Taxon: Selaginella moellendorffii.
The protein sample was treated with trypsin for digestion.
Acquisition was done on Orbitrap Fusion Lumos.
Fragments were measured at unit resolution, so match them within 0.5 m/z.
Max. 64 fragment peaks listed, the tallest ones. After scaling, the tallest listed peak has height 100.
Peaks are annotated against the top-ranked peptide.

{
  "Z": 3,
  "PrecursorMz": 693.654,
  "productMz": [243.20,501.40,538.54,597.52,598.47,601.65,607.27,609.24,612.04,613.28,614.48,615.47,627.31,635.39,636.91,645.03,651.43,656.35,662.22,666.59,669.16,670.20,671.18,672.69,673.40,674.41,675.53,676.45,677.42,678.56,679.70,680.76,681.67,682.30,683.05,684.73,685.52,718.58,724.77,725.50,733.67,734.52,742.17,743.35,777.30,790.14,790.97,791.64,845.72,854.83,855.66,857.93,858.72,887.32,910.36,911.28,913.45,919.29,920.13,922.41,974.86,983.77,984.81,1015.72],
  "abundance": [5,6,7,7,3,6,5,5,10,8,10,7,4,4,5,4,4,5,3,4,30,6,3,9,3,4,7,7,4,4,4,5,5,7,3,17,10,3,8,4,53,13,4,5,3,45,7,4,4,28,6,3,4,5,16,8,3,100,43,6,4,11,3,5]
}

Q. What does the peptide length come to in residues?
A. Residue count: 18.

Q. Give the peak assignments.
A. 919.29 y16(2+); 733.67 y13(2+); 790.14 y14(2+); 669.16 y12(2+); 854.83 y15(2+); 684.73 b12(2+); 910.36 y16-H2O(2+) or y16-NH3(2+); 983.77 y17(2+); 614.48 b5; 612.04 y11(2+); 724.77 y13-H2O(2+) or y13-NH3(2+); 597.52 y5; 538.54 y10(2+); 501.40 b4; 743.35 b6; 243.20 b2; 598.47 y5 iso1

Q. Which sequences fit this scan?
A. LEEEIENM[Oxidation]GGHLNAYTSR
Probability: 99%

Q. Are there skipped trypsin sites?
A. Missed sites: 0.

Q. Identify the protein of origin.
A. mitochondrial processing peptidase (SELMODRAFT_158279, D8SU22), residues 120 to 137 (shared; other genes: 1).

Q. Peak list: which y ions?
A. y5, y10, y11, y12, y13, y14, y15, y16 and y17.